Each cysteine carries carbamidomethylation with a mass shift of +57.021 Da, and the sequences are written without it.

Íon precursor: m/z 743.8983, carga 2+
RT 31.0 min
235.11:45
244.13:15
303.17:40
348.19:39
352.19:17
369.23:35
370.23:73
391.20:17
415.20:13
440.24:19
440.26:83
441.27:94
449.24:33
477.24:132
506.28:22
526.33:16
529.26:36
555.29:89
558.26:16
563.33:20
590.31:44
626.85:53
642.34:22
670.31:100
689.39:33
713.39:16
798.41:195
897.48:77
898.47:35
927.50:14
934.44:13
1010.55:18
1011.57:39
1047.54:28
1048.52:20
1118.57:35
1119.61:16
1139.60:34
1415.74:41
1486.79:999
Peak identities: 235.11 = b2 | 348.19 = b3 | 352.19 = y3-NH3 | 369.23 = y3 | 391.20 = y7-NH3²⁺ | 440.24 = y8-H2O²⁺ | 440.26 = y4 | 449.24 = y8²⁺ | 477.24 = b4 | 555.29 = y5 | 590.31 = b5 | 626.85 = y11²⁺ | 670.31 = y6 | 689.39 = b6 | 798.41 = y7 | 897.48 = y8 | 1010.55 = y9 | 1047.54 = b9 | 1118.57 = b10 | 1139.60 = y10 | 1415.74 = y12 | 1486.79 = prec
Top hit: AYLEIVKDDAPPR [0.99]
Calculated monoisotopic mass: 1485.7827 Da
Backbone bonds with an ion: 10 of 12
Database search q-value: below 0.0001
Organism: Caulobacter vibrioides
Precursor neutral mass: 1485.782 Da
Order taken from the database: P11-R13

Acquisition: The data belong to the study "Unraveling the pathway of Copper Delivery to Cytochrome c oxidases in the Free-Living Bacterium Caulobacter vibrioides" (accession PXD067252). Species sampled: Caulobacter vibrioides NA1000. Sample details: strain: NA1000; material: whole cells. Protease: trypsin. The measurements were made on timsTOF Pro.